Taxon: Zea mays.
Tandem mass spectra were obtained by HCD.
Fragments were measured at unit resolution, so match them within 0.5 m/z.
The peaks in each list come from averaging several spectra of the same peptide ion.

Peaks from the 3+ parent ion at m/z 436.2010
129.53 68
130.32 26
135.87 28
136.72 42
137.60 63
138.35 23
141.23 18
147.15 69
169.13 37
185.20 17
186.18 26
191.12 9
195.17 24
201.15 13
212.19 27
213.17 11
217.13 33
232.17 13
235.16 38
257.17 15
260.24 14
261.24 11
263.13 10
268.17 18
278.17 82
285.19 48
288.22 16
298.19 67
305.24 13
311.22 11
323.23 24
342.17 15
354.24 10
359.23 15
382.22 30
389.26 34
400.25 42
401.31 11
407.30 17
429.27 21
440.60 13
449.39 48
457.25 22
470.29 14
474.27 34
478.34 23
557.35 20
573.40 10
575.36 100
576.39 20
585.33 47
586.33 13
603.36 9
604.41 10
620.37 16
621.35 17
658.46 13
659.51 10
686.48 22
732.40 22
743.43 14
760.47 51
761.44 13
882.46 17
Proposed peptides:
1) FDFHGQPAEMK	almost certain
Elemental formula: C59H83N15O17S
Theoretical neutral mass: 1305.5812 Da
Intensity explained: 35%
Cleavages seen: 9 of 10
Order taken from the database: F1-D2
Annotation:
  147.15 y1
  278.17 y2
  407.30 y3
  478.34 y4
  575.36 y5
  288.22 y5^2
  760.47 y7
  449.39 y8^2
  263.13 b2
  604.41 b5
  732.40 b6
  260.24 y2-18
  743.43 y7-17
  882.46 b8-18
  235.16 a2
  382.22 a3
  576.39 y5 isotope
  761.44 y7 isotope